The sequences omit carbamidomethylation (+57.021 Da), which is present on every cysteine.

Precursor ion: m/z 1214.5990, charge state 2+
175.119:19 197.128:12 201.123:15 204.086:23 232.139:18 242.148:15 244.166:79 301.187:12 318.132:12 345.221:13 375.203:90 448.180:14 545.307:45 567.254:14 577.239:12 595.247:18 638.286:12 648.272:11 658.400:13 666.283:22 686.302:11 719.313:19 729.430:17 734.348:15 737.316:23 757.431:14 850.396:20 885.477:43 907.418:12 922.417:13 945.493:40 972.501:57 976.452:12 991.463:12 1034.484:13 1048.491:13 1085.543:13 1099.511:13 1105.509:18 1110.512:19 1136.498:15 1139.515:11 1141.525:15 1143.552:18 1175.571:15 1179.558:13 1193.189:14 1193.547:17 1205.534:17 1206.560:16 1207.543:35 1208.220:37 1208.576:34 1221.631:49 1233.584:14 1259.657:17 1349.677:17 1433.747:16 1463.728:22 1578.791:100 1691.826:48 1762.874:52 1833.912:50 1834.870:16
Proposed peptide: ADGGFFAAIDNQYITDALAVMPK
Confidence: confident, 99%
Modifications: none; Monoisotopic mass: 2427.1780 Da; Mass error: +2.2 ppm; Backbone bonds with an ion: 14 of 22; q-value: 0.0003; Neutral mass: 2427.183 Da; Order not fixed by the main ion series: A1-F5, Y13-I14, T15-D16, A19-V20, P22-K23
Fragment matches: 244.166: y2 | 375.203: y3 | 448.180: b5 | 545.307: y5 | 567.254: a6 | 577.239: b6-H2O | 595.247: b6 | 638.286: a7 | 648.272: b7-H2O | 658.400: y6 | 666.283: b7 | 719.313: b8-H2O | 729.430: y7 | 737.316: b8 | 850.396: b9 | 945.493: y9 | 1207.543: b12 | 1221.631: y11 | 1349.677: y12 | 1463.728: y13 | 1578.791: y14 | 1691.826: y15 | 1762.874: y16 | 1833.912: y17

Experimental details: The protease here was trypsin.